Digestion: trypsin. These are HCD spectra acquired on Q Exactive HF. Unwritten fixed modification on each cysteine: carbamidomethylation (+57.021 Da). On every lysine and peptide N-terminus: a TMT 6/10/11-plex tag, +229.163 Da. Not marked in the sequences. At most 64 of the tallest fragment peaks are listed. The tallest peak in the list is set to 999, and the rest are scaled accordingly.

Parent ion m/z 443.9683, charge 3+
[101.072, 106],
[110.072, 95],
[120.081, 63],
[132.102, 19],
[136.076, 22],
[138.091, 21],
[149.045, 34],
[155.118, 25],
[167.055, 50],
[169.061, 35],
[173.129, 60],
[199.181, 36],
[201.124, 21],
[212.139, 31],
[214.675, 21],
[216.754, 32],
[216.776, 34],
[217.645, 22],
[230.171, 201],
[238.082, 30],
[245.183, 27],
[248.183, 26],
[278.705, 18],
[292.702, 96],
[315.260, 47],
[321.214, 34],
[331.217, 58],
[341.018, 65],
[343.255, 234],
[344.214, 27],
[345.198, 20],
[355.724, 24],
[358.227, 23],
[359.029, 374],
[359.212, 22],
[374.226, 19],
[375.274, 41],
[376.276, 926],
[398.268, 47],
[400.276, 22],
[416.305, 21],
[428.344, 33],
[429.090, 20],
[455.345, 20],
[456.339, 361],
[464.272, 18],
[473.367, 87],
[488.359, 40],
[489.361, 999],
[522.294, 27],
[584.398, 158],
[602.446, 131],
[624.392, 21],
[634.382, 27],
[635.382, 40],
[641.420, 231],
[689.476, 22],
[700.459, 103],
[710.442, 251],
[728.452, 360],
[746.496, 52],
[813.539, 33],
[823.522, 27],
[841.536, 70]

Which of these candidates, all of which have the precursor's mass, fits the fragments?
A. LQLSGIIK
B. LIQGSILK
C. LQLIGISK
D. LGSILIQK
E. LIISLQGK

B, LIQGSILK. Matched b and y ions per candidate: 9 for A, 12 for B, 4 for C, 3 for D and 3 for E.

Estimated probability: 0.99
Peak assignments:
101.072  Q immonium
173.129  int SI-CO
201.124  int SI
230.171  whole tag
245.183  y2 2+
315.260  a1
343.255  b1
376.276  y1
428.344  a2
456.339  b2
489.361  y2
584.398  b3
602.446  y3
624.392  b4-NH3
641.420  b4
689.476  y4
700.459  a5
710.442  b5-H2O
728.452  b5
746.496  y5
813.539  a6
823.522  b6-H2O
841.536  b6